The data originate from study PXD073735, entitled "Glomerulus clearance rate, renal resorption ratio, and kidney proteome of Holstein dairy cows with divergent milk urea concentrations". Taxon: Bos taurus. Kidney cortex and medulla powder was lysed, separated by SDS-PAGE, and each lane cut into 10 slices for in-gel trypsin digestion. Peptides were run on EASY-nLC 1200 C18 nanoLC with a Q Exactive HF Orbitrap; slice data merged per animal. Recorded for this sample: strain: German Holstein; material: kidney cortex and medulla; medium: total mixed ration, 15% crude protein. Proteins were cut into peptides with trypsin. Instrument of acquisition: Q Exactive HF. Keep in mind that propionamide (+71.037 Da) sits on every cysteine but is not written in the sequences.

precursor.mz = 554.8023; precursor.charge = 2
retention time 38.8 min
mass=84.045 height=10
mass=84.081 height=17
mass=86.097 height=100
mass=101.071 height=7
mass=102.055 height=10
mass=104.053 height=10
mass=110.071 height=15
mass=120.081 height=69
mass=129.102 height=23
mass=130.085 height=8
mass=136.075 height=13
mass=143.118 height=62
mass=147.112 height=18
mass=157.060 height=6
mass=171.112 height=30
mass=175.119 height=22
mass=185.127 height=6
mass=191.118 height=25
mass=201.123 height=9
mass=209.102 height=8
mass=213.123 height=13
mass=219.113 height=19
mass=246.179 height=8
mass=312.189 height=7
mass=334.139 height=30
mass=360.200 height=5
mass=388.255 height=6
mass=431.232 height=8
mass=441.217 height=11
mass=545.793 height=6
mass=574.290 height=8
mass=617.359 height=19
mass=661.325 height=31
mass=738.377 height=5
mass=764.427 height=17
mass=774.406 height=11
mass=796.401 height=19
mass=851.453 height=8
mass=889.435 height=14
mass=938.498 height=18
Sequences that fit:
* GLSSFGQSVVK, probability 99%
Modifications: none | Elemental formula: C49H81N13O16 | Precursor mass error: -2.1 ppm | Matched intensity: 59% | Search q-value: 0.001 | Protein match: Dipeptidase 1 (DPEP1, Q3SZM7) | Peptide ends: one end was not made by the enzyme | Order not fixed by the main ion series: G1-L2, G6-V9
Annotation:
  84.045 imm. Q-NH3
  84.081 imm. K-NH3
  86.097 imm. L/I
  101.071 imm. Q
  120.081 imm. F
  129.102 y1-H2O
  130.085 y1-NH3
  143.118 a2
  147.112 y1
  171.112 b2
  201.123 int LS
  246.179 y2
  545.793 precursor-H2O++
  617.359 y6
  764.427 y7
  851.453 y8
  938.498 y9